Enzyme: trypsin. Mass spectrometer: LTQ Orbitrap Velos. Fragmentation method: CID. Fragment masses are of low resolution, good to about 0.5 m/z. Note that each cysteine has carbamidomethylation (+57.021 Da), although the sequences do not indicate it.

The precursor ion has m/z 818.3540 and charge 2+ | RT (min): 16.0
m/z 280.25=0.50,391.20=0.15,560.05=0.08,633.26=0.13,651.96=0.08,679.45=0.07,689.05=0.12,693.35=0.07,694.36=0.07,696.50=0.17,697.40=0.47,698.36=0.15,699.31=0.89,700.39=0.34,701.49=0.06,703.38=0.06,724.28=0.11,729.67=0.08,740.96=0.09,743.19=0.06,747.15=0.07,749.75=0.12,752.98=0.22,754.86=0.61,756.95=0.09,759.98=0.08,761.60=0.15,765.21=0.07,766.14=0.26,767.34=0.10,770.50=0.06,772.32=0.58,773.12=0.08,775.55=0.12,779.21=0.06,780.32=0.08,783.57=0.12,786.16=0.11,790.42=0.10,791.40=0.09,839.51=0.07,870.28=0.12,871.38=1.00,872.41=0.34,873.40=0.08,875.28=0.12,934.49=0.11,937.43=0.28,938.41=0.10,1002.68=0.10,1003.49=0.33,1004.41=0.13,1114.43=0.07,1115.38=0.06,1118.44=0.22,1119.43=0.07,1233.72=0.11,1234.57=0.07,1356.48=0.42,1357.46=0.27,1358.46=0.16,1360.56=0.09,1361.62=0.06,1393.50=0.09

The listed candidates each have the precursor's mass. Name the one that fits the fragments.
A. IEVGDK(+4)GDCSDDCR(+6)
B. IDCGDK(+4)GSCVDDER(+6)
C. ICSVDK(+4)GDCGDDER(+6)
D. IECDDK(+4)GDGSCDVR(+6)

Candidate D: IECDDK(+4)GDGSCDVR(+6).

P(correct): 99%
Interpreted peaks: 280.25 y2, 560.05 y10++, 633.26 b5, 697.40 y12++, 699.31 y6, 700.39 y6 isotope, 752.98 y13-H2O++, 765.21 b6, 871.38 y8, 872.41 y8 isotope, 937.43 b8, 938.41 b8 isotope, 1003.49 y9, 1004.41 y9 isotope, 1118.44 y10, 1119.43 y10 isotope, 1356.48 b12, 1357.46 b12 isotope, 1393.50 y12